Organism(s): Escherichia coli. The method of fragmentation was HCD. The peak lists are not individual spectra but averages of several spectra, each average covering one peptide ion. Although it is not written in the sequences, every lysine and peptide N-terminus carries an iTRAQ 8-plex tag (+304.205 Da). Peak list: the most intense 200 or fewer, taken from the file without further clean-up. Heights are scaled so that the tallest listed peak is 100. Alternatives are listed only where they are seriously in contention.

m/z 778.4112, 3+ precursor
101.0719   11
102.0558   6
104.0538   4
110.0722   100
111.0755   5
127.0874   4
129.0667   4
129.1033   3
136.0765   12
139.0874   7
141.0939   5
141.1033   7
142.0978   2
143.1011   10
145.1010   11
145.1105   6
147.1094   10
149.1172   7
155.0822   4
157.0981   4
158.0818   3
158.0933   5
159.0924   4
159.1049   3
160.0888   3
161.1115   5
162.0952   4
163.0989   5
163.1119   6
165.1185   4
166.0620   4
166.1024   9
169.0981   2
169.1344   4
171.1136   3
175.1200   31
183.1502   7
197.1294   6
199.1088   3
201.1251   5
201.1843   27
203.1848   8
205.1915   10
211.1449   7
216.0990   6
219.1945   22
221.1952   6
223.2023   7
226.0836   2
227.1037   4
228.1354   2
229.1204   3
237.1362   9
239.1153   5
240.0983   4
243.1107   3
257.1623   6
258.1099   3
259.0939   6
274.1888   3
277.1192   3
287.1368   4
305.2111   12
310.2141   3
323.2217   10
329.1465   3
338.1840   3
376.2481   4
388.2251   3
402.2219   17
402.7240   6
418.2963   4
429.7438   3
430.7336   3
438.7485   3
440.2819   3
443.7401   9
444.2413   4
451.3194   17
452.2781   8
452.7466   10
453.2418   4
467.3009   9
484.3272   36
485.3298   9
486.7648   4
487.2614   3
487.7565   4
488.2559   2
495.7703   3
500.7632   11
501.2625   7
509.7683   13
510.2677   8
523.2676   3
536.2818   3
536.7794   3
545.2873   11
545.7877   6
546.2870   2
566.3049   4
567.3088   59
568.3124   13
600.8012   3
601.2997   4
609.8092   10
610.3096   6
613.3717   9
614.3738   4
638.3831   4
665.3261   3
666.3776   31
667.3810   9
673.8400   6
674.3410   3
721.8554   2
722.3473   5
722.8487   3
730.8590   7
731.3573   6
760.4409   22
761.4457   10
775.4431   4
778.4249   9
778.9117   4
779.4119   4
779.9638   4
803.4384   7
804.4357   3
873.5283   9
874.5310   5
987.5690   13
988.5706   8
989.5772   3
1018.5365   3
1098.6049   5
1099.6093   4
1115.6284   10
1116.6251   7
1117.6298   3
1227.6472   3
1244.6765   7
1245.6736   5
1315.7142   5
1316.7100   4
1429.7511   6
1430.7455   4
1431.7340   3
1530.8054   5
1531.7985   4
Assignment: FDVHTNAEQNLFEPIVR (confident, 99%)
PTMs: only the fixed ones | Chemical formula: C98[13C]7H161N28[15N]O31 | Monoisotopic mass: 2332.2118 Da | Matched intensity: 69% | Protein: DNA gyrase subunit B (gyrB, P0AES6) | Location: 649-665 | Taxon: Escherichia coli | Order not shown by the fragments: P14-I15
Peak labels:
y1	175.1200
y2	274.1888
y4	484.3272
y5	613.3717
y6	760.4409
y7	873.5283
y8	987.5690
y9	1115.6284
y10	1244.6765
y11	1315.7142
y12	1429.7511
y13	1530.8054
b1	452.2781
b2	567.3088
b3	666.3776
b4	803.4384
b4++	402.2219
b5++	452.7466
b6	1018.5365
b6++	509.7683
b7++	545.2873
b8++	609.8092
b9++	673.8400
b10++	730.8590
y1-NH3	158.0933
y2-NH3	257.1623
y4-NH3	467.3009
y9-NH3	1098.6049
y10-NH3	1227.6472
b5-H2O++	443.7401
b6-H2O++	500.7632
b7-H2O++	536.2818
b8-H2O++	600.8012
b8-NH3++	601.2997
b9-NH3++	665.3261
b10-H2O++	721.8554
b10-NH3++	722.3473
a3	638.3831
a4	775.4431
precursor+++	778.4249
internal PI-CO	183.1502
internal EP-CO	199.1088
internal PI	211.1449
internal TN	216.0990
internal EP	227.1037
internal NL	228.1354
internal VH	237.1362
internal HT	239.1153
internal EQ-H2O	240.0983
internal QN	243.1107
internal EQ	258.1099
internal FE	277.1192
internal TNA	287.1368
internal PIV	310.2141
internal AEQ	329.1465
internal VHT	338.1840
internal LFEP	487.2614
immonium Q	101.0719
immonium E	102.0558
immonium H	110.0722
cleaved tag	305.2111
immonium H M+1	111.0755
b4++ M+1	402.7240
b5-H2O++ M+1	444.2413
b5++ M+1	453.2418
y4 M+1	485.3298
b6-H2O++ M+1	501.2625
b6++ M+1	510.2677
b7-H2O++ M+1	536.7794
b7++ M+1	545.7877
b7++ M+2	546.2870
b2 M+1	568.3124
b8++ M+1	610.3096
y5 M+1	614.3738
b3 M+1	667.3810
b9++ M+1	674.3410
b10-NH3++ M+1	722.8487
b10++ M+1	731.3573
y6 M+1	761.4457
b4 M+1	804.4357
y7 M+1	874.5310
y8 M+1	988.5706
y8 M+2	989.5772
y9-NH3 M+1	1099.6093
y9 M+1	1116.6251
y9 M+2	1117.6298
y10 M+1	1245.6736
y11 M+1	1316.7100
y12 M+1	1430.7455
y12 M+2	1431.7340
y13 M+1	1531.7985